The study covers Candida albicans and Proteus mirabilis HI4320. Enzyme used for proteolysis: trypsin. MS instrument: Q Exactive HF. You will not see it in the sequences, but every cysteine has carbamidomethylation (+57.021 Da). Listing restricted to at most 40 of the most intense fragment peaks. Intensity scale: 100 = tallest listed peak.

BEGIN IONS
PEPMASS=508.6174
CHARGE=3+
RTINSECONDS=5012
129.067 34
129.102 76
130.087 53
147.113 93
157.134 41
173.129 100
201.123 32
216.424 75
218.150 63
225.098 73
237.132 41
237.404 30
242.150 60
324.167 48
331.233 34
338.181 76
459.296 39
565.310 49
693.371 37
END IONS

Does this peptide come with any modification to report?
No reportable modification.

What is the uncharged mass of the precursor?
1522.830 Da = 3 × (m/z − 1.00728).

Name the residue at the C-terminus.
K = lysine.

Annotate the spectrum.
147.113 y1 +K
218.150 y2 +A
331.233 y3 +L
459.296 y4 +Q
129.067 b2 +GA
242.150 b3 +L
565.310 b6 +SHV
693.371 b7 +Q
129.102 y1-H2O
130.087 y1-NH3
201.123 y2-NH3
338.181 b7-H2O^2
225.098 SH internal
324.167 SHV internal

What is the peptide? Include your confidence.
GALSHVQQMIQLAK, probability 99%

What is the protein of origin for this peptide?
Bifunctional protein HldE (hldE, B4EW46, Proteus mirabilis), residues 155 to 168.